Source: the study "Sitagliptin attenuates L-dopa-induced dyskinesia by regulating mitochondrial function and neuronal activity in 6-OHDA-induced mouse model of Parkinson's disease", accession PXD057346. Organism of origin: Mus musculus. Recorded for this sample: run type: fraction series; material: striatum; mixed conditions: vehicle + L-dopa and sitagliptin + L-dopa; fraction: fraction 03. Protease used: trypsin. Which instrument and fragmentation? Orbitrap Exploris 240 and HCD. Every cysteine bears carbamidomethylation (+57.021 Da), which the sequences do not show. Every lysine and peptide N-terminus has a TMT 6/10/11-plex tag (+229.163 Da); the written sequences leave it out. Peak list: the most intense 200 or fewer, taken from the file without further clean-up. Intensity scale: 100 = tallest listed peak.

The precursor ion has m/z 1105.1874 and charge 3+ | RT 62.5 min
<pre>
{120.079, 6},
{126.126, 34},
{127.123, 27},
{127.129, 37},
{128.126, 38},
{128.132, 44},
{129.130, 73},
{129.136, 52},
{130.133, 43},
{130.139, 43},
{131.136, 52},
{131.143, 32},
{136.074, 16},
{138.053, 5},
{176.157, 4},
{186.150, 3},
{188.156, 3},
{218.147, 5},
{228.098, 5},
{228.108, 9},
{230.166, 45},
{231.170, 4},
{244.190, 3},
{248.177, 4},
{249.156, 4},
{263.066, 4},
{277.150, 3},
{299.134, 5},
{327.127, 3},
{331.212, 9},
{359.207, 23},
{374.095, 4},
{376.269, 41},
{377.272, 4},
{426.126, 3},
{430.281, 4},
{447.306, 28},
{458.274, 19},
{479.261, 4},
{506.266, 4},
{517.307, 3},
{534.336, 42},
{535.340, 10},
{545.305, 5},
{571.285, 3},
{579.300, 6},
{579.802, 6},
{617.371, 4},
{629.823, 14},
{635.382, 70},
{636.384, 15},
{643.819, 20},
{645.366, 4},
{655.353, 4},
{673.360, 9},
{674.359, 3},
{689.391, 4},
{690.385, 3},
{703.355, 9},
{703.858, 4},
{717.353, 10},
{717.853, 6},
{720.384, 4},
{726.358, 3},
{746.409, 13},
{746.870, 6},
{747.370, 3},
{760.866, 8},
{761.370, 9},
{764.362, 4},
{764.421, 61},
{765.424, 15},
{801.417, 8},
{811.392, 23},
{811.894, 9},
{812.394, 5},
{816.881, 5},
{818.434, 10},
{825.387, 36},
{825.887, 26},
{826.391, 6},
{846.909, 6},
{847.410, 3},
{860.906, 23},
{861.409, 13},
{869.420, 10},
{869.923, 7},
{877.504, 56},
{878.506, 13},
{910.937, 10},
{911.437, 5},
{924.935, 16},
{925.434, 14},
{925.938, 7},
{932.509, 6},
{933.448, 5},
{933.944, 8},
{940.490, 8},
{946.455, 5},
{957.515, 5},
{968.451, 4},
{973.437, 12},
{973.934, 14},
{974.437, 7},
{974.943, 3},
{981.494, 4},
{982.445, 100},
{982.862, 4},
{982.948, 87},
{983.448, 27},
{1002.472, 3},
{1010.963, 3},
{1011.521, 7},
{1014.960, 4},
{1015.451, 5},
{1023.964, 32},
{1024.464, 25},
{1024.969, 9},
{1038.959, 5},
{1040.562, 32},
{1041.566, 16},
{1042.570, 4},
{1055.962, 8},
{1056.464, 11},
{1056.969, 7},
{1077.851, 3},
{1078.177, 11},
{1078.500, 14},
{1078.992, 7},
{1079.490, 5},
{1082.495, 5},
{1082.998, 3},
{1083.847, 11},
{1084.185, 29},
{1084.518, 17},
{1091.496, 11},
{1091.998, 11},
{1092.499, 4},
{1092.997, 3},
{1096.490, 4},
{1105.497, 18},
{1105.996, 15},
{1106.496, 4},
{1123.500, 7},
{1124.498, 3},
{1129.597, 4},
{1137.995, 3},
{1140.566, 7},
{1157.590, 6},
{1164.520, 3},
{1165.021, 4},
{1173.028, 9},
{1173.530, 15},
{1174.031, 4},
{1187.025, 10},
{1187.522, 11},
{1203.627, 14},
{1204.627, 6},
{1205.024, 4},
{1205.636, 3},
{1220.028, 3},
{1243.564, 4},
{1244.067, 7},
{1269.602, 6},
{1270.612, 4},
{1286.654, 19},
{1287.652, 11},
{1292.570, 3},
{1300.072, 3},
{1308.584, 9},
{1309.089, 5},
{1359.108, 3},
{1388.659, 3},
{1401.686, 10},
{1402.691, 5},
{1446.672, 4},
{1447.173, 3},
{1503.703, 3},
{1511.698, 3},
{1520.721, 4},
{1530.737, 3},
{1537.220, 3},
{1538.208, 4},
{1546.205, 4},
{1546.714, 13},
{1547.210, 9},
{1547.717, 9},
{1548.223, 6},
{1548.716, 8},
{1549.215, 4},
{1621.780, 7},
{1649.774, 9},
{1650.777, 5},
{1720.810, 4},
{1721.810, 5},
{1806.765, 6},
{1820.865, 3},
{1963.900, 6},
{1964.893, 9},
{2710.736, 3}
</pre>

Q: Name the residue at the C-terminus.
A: Lysine [K].

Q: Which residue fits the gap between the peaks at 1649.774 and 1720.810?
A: The gap comes to 71.036. The residue that fits is alanine (A), residue mass 71.037.

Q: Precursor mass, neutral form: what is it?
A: Multiplying (m/z − 1.00728) by 3 gives a neutral mass of 3312.540 Da.

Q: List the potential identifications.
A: EVSQQRAEEFSEAQDM[+15.9949]YYLETSAK
Conf.: 99%

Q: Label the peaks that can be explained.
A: 982.445 b15 2+, 982.948 b15 2+ isotope, 129.130 reporter, 635.382 y4, 764.421 y5, 877.504 y6, 129.136 reporter, 131.136 reporter, 230.166 intact tag, 128.132 reporter, 130.139 reporter, 130.133 reporter, 534.336 y3, 376.269 y1, 128.126 reporter, 127.129 reporter, 825.387 b12 2+, 126.126 reporter, 1040.562 y7, 131.143 reporter, 1084.185 prec-CH4SO 3+ isotope, 447.306 y2, 983.448 b15 2+ 2nd isotope, 127.123 reporter, 825.887 b12 2+ isotope, 860.906 b13 2+, 359.207 b1, 643.819 b9 2+, 1286.654 y9-CH4SO, 458.274 b2, 1084.518 prec-CH4SO 3+ 2nd isotope, 136.074 imm. Y, 1041.566 y7 isotope, 924.935 b14 2+, 765.424 y5 isotope, 636.384 y4 isotope, 973.934 b15-H2O 2+ isotope, 925.434 b14 2+ isotope, 1203.627 y8, 878.506 y6 isotope, 746.409 y5-H2O, 861.409 b13 2+ isotope, 973.437 b15-H2O 2+, 1056.464 b16 2+ isotope, 1287.652 y9-CH4SO isotope, 1083.847 prec-CH4SO 3+, 1401.686 y10-CH4SO, 535.340 y3 isotope, 717.353 b10 2+, 673.360 b4, 761.370 b11 2+ isotope, 331.212 a1, 1964.893 b15 isotope, 1649.774 b12, 940.490 b6-NH3, 1055.962 b16 2+, 760.866 b11 2+, 801.417 b5, 925.938 b14 2+ 2nd isotope, 1056.969 b16 2+ 2nd isotope, 1140.566 b8-NH3, 974.437 b15-H2O 2+ 2nd isotope, 1621.780 a12, 1011.521 b7-NH3, 717.853 b10 2+ isotope, 1157.590 b8, 826.391 b12 2+ 2nd isotope, 579.300 b8 2+, 579.802 b8 2+ isotope, 1269.602 b9-NH3, 120.079 imm. F, 1204.627 y8 isotope, 1963.900 b15, 545.305 b3, 299.134 internal-YY-CO, 957.515 b6, 1721.810 b13 isotope, 816.881 b12-NH3 2+, 1650.777 b12 isotope, 1402.691 y10-CH4SO isotope, 1129.597 a8, 231.170 intact tag isotope, 1270.612 b9-NH3 isotope, 645.366 a4, 1720.810 b13, 377.272 y1 isotope, 617.371 y4-H2O, 506.266 b7-NH3 2+, 479.261 b6 2+, 1520.721 b11, 1042.570 y7 2nd isotope, 263.066 internal-DM[+15.9949], 655.353 b4-H2O, 430.281 a2, 249.156 internal-YL-CO, 674.359 b4 isotope, 1503.703 b11-NH3, 517.307 a3, 426.126 internal-DM[+15.9949]Y, 1205.636 y8 2nd isotope, 327.127 internal-YY, 277.150 internal-YL, 974.943 b15-H2O 2+ 3rd isotope

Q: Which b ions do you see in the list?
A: b1, b2, b3, b4, b5, b6, b8, b9, b10, b11, b12, b13, b14, b15 and b16.